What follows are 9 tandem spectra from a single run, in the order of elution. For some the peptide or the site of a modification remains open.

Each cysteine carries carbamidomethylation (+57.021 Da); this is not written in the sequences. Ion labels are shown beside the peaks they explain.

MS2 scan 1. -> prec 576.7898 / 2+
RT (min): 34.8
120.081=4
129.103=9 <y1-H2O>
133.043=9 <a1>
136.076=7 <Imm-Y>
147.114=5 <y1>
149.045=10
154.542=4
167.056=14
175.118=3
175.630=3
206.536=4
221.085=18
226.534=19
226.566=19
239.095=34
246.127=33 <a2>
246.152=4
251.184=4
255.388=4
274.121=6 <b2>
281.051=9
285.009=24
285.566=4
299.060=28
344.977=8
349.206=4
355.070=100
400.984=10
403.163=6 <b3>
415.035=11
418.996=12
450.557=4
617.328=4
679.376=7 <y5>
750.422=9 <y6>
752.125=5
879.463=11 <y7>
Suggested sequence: CLEAYQQLK, high, 99%
Explained intensity: 21%
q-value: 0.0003
From protein: Cofilin (FOMPIDRAFT_1024976, S8DWI5)

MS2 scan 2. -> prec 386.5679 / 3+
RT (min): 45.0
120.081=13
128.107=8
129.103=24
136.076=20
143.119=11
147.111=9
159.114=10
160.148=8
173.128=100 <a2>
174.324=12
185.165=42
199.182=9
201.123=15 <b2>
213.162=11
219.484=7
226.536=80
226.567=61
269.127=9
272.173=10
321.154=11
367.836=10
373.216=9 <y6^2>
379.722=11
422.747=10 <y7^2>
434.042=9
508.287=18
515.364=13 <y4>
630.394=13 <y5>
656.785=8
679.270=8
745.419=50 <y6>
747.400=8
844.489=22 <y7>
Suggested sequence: SIIVDDIKVR, high, 99%
Explained intensity: 35%
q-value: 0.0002
From protein: 5-oxoprolinase (FOMPIDRAFT_1038182, S8F3H2)

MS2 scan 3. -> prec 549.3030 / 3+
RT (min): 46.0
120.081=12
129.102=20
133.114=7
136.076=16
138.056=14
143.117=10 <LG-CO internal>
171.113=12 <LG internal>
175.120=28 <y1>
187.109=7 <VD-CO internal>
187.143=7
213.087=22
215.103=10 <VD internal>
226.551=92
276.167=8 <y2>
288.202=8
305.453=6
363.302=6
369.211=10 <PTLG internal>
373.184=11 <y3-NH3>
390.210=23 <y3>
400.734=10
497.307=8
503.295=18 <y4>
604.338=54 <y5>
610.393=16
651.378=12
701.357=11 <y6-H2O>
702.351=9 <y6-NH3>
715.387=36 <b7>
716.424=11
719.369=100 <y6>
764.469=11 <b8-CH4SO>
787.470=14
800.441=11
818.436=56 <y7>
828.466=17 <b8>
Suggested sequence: AM[Oxidation]KPTLGIVDTINTR, high, 99%
Explained intensity: 60%
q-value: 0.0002
From protein: Uncharacterized protein (FOMPIDRAFT_1022658, S8ECR4)

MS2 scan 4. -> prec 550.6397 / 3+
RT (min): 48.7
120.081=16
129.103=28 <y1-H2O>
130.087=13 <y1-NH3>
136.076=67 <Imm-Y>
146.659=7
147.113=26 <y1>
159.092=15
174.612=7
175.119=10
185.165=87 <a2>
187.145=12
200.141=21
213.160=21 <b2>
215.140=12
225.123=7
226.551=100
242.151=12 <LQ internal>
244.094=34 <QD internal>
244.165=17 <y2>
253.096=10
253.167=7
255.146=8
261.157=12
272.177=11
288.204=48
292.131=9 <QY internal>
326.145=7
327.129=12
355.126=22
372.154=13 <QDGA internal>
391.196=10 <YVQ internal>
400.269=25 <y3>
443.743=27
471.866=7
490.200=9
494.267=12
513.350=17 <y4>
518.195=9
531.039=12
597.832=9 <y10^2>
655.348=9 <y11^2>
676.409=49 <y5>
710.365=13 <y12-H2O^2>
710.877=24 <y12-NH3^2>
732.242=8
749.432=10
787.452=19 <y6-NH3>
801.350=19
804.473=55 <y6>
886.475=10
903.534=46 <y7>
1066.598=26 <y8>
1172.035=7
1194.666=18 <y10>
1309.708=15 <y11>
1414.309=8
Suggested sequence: VLQDGAYVQYIRPK, high, 99%
Explained intensity: 58%
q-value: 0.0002

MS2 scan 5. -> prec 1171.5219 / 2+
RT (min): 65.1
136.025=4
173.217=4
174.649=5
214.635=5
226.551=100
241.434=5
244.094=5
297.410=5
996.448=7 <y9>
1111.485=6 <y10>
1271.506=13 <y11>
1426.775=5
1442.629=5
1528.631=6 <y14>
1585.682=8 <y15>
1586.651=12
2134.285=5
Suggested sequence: VTINEAEGSAVCDFAGTGCEVR, low, 60%

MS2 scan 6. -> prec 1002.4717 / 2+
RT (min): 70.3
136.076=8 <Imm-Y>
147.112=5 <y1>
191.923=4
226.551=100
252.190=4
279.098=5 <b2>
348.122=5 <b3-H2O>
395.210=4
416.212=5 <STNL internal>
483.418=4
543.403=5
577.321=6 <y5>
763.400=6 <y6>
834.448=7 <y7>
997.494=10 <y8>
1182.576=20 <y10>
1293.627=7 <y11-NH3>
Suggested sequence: YDSTNLQGQYAWTDTLK, fairly high, 90%
Explained intensity: 41%
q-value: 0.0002
From protein: Uncharacterized protein (FOMPIDRAFT_1063307, S8EX32)

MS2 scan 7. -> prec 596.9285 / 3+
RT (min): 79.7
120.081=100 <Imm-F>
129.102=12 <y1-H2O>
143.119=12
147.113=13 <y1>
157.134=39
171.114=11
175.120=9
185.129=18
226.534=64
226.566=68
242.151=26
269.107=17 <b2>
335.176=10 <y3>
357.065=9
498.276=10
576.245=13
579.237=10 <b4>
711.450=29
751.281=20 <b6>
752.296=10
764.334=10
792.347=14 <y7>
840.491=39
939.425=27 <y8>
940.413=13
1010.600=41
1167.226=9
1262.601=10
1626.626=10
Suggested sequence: HMFYDGVFDNLDGMK, high, 99%
Explained intensity: 33%
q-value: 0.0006
From protein: Cobalamin-independent methionine synthase MetE C-terminal/archaeal domain-containing protein (FOMPIDRAFT_1024052, S8FE31)
Likely also present: ALGLELPVNLR (2+), giving y1 175.12, b2 185.13, b3 242.15, y6 711.45, y7 840.49, y9 1010.60

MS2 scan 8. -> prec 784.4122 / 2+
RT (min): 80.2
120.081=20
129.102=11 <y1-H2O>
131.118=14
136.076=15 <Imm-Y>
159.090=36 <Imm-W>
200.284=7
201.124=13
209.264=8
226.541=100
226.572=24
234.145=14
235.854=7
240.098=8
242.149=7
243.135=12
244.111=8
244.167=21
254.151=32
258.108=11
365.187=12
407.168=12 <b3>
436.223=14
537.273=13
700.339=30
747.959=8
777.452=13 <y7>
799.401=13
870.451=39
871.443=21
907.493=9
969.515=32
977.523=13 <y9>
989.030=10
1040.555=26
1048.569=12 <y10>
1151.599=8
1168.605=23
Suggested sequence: YGWLAAEPAYVSLK, fairly high, 90%
Explained intensity: 16%
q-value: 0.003
From protein: 1,4-alpha-glucan-branching enzyme (FOMPIDRAFT_61895, S8F0M0)

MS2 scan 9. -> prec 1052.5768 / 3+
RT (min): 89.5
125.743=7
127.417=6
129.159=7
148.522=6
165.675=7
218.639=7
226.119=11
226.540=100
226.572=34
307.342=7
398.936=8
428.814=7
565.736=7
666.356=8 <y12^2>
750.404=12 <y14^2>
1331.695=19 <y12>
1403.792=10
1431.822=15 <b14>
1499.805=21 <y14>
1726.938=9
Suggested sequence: QRPGIPPLLTGGLMPQPAPASQFTNVIAQR, low, 60%

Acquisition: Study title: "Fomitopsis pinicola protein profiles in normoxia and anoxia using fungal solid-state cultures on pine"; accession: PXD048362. Organism of origin: Fomitopsis pinicola. Proteins run briefly into SDS-PAGE, excised as a single band, trypsin digested; peptides analysed by LC-MS/MS on an Orbitrap (Q-Exactive HF / Exploris 480). Protein digestion was performed with trypsin. The measurements were made on Orbitrap Exploris 480.